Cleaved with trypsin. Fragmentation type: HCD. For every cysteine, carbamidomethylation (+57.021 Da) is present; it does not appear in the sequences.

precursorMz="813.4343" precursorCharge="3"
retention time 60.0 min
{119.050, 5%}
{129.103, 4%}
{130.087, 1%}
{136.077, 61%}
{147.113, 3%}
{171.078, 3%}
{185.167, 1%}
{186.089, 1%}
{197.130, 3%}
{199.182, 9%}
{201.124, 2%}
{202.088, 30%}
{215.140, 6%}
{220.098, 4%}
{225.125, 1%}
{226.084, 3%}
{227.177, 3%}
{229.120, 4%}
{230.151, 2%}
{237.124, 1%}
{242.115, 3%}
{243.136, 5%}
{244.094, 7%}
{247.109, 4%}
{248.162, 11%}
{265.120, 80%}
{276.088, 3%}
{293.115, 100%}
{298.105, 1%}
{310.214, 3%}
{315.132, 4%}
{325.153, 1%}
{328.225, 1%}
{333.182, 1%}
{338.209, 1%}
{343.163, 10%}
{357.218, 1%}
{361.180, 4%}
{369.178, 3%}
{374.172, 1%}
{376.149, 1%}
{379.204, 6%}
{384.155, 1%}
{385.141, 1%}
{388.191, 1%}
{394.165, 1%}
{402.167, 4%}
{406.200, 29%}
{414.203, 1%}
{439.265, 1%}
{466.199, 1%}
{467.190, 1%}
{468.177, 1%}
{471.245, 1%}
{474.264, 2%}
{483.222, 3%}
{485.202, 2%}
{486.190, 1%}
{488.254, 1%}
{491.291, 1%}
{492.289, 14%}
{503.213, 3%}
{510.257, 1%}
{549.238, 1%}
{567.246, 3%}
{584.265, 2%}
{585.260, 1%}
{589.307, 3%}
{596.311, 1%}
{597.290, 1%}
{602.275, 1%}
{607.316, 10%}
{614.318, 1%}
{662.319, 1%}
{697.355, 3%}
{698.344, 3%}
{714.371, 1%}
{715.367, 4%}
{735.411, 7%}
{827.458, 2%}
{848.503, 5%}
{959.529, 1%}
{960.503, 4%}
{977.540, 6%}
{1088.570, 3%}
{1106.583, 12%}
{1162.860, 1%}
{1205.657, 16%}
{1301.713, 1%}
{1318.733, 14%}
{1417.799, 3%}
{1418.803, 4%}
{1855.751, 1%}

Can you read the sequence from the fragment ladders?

Since the precursor at m/z 813.4343 has charge 3+, its neutral mass is 2437.281 Da.

From the C-terminus, the y series, with water plus one proton (19.018) as its origin:
y1 147.113: +128.095 = K
y2 248.162: +101.049 = T
y3 379.204: +131.042 = M
y4 492.289: +113.085 = L/I
y5 607.316: +115.027 = D
y6 735.411: +128.095 = K
y7 848.503: +113.092 = L/I
y8 977.540: +129.037 = E
y9 1106.583: +129.043 = E
y10 1205.657: +99.074 = V
y11 1318.733: +113.076 = L/I
y12 1417.799: +99.066 = V
From the final y ion to the whole peptide (MH+): 1020.49 = an unassigned stretch

b series (read from the N-terminus; start 1.007, a proton):
b2 293.115: +292.108 = maybe E + Y; order not shown
b3 406.200: +113.085 = L/I

From b 406.200, y 1417.799 and the neutral mass: 615.30 = an unassigned stretch

Reading, N- to C-terminus: {292.108}L{615.30}VLVEELKDLMTK (unresolved stretches are given as masses). L = Leu or Ile.

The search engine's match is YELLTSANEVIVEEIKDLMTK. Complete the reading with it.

YE weighs 292.106, for the gap of 292.108.
LTSANE weighs 615.286, for the gap of 615.30.
The whole peptide comes to 2437.266 Da, against 2437.281 measured.

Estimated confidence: 0.99
Annotated peaks: 293.12 [b2], 265.12 [a2], 136.08 [immonium Y], 406.20 [b3], 1205.66 [y10], 1318.73 [y11], 492.29 [y4], 1106.58 [y9], 248.16 [y2], 343.16 [int(NEV)], 607.32 [y5], 199.18 [int(LL-28)], 735.41 [y6], 244.09 [int(NE)], 215.14 [int(LT)], 379.20 [y3], 977.54 [y8], 243.14 [int(EL)], 848.50 [y7], 315.13 [int(ANE)], 129.10 [y1-18], 402.17 [int(SANE)], 1418.80 [y12 M+1], 229.12 [int(EV)], 960.50 [y17(2+)], 589.31 [y5-18], 147.11 [y1], 1417.80 [y12], 197.13 [int(LT-18)], 226.08 [int(NE-18)], 1088.57 [y9-18], 227.18 [int(LL)], 310.21 [int(LLT-18)], 230.15 [y2-18], 201.12 [int(EV-28)], 328.23 [int(LLT)], 325.15 [int(NEV-18)], 414.20 [int(ANEV)], 471.25 [int(IVEE)], 186.09 [int(AN)], 130.09 [y1-17], 488.25 [int(KDLM)], 374.17 [int(TSAN)], 959.53 [y8-18], 357.22 [int(IKD)], 1301.71 [y11-17], 225.13 [int(EL-18)], 388.19 [b3-18]